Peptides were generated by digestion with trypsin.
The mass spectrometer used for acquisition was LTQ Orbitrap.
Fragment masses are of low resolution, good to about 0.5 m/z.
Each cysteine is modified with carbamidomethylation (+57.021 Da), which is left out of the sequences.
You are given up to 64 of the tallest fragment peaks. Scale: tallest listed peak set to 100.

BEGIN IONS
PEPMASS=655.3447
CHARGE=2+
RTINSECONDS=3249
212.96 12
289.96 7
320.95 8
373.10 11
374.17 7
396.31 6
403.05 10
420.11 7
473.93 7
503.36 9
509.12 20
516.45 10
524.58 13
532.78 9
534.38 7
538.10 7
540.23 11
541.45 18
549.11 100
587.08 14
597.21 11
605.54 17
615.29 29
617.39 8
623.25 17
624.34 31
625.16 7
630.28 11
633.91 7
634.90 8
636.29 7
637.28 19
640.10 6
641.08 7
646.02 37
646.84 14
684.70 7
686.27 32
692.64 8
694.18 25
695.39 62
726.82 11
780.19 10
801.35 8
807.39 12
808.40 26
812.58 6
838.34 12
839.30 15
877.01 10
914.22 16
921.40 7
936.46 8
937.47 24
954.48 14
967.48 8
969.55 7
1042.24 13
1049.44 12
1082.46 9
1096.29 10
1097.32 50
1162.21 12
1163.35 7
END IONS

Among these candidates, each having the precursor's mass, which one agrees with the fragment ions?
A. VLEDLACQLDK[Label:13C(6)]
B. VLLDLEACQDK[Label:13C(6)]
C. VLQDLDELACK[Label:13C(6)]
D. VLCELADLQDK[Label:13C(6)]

D: VLCELADLQDK[Label:13C(6)]. b and y ion matches: 8 for A, 7 for B, 6 for C and 16 for D.

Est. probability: 0.99
Peak identities:
b2	212.96
b3	373.10
y4	509.12
y9^2	549.11
b5-H2O	597.21
b5	615.29
y5	624.34
y5 isotope	625.16
p-H2O^2	646.02
b6	686.27
y6	695.39
b7	801.35
y7	808.40
b8	914.22
y8	937.47
y9	1097.32